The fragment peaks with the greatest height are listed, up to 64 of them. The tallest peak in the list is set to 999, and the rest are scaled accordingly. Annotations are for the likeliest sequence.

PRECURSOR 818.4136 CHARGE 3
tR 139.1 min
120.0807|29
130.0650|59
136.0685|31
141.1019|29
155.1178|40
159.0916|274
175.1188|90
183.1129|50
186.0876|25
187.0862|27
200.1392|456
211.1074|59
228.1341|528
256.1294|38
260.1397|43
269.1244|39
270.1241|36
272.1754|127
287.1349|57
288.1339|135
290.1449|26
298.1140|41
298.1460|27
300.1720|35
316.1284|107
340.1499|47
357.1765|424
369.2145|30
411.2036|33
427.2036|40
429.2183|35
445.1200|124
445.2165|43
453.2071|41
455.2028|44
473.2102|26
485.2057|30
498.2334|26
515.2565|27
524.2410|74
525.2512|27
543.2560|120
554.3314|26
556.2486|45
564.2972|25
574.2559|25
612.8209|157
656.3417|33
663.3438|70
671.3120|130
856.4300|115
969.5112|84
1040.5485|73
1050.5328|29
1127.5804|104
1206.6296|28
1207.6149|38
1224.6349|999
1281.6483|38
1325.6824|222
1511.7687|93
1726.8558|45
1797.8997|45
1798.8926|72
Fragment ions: y(1) at 175.12, y(2) at 290.14, y(3) at 453.21, y(4) at 524.24, y(5) at 671.31, y(6) at 856.43, y(7) at 969.51, y(8) at 1040.55, y(9) at 1127.58, y(9)^2+ at 564.30, y(10) at 1224.63, y(10)^2+ at 612.82, y(11) at 1325.68, y(11)^2+ at 663.34, y(12) at 1511.77, y(15) at 1726.86, y(16) at 1797.90, b(2) at 228.13, b(3) at 357.18, b(4) at 543.26, b(5) at 656.34, y(10)-H2O at 1206.63, y(10)-NH3 at 1207.61, b(2)-NH3 at 211.11, b(3)-NH3 at 340.15, b(4)-H2O at 525.25, a(2) at 200.14, a(4) at 515.26, int(AGG) at 186.09, int(PSA) at 256.13, int(TW-CO) at 260.14, int(TW-H2O) at 270.12, int(WI-CO) at 272.18, int(AGGT) at 287.13, int(TW) at 288.13, int(WI) at 300.17, int(EW) at 316.13, int(PSAL) at 369.21, int(PSALK[+57.0215]) at 554.33, imm F at 120.08, imm W at 159.09, y(16) iso1 at 1798.89
Possible peptides: {"NLEWIAGGTWTPSALK[+57.0215]FAYDR": "fairly confident"}
Formula: C114H165N29O32
Backbone bonds with an ion: 17 of 20
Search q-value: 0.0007
Precursor neutral mass: 2452.219 Da
Residues the ladder does not order: N1-L2, G7-T9

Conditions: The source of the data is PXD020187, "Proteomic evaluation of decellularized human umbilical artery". Source species: Homo sapiens. Sample conditions: material: umbilical artery; treatment: native (not decellularized). The digesting enzyme was trypsin. Recorded with HCD fragmentation (instrument: LTQ).